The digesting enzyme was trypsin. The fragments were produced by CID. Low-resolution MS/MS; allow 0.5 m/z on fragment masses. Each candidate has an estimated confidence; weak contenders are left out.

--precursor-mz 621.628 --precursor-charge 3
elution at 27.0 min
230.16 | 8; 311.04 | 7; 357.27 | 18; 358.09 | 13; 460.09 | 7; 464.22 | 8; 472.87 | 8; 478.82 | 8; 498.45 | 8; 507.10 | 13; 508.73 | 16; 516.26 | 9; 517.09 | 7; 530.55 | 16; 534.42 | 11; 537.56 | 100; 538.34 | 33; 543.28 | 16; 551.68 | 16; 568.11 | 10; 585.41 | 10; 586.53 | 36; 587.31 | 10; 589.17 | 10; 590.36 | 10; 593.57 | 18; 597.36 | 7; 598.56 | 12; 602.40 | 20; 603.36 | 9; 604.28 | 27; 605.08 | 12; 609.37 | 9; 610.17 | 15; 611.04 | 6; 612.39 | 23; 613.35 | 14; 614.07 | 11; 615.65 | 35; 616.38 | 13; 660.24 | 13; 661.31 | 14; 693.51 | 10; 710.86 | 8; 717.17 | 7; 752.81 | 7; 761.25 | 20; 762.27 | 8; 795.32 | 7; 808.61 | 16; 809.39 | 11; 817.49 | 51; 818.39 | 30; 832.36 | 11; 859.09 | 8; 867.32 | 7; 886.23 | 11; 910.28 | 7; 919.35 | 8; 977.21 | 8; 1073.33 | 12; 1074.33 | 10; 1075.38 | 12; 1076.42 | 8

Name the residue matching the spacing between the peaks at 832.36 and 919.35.
They sit 86.99 apart, and that matches serine (S) (residue mass 87.03).

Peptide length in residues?
Residue count: 17.

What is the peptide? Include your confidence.
TQEENRDASATAEALEK
Assignment confidence: 99%

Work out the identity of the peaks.
ion	m/z
b2	230.16
b8^2+	472.87
b9^2+	516.26
b10^2+	551.68
y5	589.17
b11^2+	602.40
prec-H2O^3+	615.65
y6	660.24
y14^2+	752.81
y7	761.25
y7 isotope	762.27
y15^2+	817.49
y8	832.36
b16^2+	859.09
y9	919.35

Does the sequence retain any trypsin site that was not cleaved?
Uncut after R6; total 1.

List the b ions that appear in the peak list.
b2, b8, b9, b10, b11 and b16.

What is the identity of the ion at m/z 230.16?
The peak at m/z 230.16 is the ion b2, which here means the first 2 residues (TQ), charge 1+.

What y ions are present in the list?
y5, y6, y7, y8, y9, y14 and y15.